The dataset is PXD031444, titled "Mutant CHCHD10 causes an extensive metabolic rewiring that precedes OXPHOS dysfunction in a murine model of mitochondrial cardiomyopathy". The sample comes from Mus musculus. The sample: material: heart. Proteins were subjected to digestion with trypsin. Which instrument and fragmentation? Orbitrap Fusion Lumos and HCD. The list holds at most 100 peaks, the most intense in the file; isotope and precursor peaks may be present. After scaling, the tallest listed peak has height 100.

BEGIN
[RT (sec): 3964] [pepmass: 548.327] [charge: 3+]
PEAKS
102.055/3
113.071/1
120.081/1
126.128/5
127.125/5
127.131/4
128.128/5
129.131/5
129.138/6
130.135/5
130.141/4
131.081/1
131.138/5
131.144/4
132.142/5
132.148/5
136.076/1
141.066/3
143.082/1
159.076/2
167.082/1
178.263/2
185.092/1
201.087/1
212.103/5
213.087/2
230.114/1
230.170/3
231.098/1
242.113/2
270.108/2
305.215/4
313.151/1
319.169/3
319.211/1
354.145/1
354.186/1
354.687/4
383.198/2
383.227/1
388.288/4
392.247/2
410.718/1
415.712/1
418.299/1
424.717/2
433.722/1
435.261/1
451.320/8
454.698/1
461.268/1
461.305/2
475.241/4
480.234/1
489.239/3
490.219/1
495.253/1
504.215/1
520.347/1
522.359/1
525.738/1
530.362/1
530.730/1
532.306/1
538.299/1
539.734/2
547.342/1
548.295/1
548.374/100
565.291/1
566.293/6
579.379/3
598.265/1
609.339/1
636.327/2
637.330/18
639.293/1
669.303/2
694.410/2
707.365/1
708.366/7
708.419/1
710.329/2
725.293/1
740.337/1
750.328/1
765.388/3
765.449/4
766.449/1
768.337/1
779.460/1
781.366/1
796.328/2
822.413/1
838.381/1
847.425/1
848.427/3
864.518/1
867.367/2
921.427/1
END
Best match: [TMTpro]-IEFAVAEGAK[TMTpro]
Chance of being right: 90%
Mods: a TMTpro tag on the N-terminus and a TMTpro tag on K10
Formula: C63[13C]14H125N13[15N]4O21
Intensity explained: 27%
Backbone bonds with an ion: 8 of 9
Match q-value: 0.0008
Species: Mus musculus
Residues whose order the peaks leave open: E2-F3
Fragment assignments:
102.06 imm E
120.08 imm F
126.13 tag reporter
127.13 tag reporter
127.13 tag reporter
128.13 tag reporter
129.13 tag reporter
129.14 tag reporter
130.14 tag reporter
130.14 tag reporter
131.14 tag reporter
131.14 tag reporter
132.14 tag reporter
132.15 tag reporter
305.22 whole tag
418.30 b1
451.32 y1
522.36 y2
579.38 y3
694.41 b3
708.42 y4
765.45 b4
766.45 b4 iso1
779.46 y5
864.52 b5